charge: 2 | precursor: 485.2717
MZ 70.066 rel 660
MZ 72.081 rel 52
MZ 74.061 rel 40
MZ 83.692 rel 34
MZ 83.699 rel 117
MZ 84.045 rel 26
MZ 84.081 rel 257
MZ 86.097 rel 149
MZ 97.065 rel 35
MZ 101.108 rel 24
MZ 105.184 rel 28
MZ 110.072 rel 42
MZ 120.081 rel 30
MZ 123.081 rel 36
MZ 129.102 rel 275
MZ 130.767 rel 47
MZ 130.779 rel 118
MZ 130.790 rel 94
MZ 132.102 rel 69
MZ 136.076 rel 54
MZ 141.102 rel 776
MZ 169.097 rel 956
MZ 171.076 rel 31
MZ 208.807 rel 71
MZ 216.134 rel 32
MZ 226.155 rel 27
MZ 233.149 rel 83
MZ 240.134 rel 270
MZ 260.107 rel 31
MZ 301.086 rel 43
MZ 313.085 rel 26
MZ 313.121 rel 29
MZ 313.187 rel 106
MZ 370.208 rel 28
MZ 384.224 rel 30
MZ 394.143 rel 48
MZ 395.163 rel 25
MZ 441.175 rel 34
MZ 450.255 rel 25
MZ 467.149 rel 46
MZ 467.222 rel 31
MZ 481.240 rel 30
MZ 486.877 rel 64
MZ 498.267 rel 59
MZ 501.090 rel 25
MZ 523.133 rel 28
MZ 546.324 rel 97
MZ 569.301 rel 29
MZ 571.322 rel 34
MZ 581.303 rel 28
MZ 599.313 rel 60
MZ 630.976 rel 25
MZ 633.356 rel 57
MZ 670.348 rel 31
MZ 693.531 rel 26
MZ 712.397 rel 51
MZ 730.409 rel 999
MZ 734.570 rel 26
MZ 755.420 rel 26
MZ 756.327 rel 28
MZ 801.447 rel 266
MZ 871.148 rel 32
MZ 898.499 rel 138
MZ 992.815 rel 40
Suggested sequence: APAPSKGQTL
Estimated confidence: near certain
Elemental formula: C42H72N12O14; Precursor error: -0.3 ppm; Share of listed intensity explained: 73%; Neutral mass: 968.529 Da; Stretches of unproven order: K6-Q8
Peak annotations: 70.066 [immonium P], 74.061 [immonium T], 84.045 [immonium Q-NH3], 84.081 [immonium K-NH3], 86.097 [immonium L/I], 101.108 [immonium K], 132.102 [y(1)], 141.102 [a(2)], 169.097 [b(2)], 216.134 [internal SK], 233.149 [y(2)], 240.134 [b(3)], 313.187 [internal PSK], 370.208 [internal PSKG], 384.224 [internal APSK], 498.267 [internal PSKGQ], 546.324 [y(5)], 599.313 [internal PSKGQT], 633.356 [y(6)], 712.397 [y(7)-H2O], 730.409 [y(7)], 801.447 [y(8)], 898.499 [y(9)]

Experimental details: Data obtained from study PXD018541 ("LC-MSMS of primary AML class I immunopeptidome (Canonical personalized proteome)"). Taxonomy: Homo sapiens. Sample conditions: material: leukemic blasts; clinical group: acute myeloid leukemia; extract: MHC class I peptides. The spectra come from peptides that were not subjected to protease digestion. Tandem mass spectra were obtained on Q Exactive HF.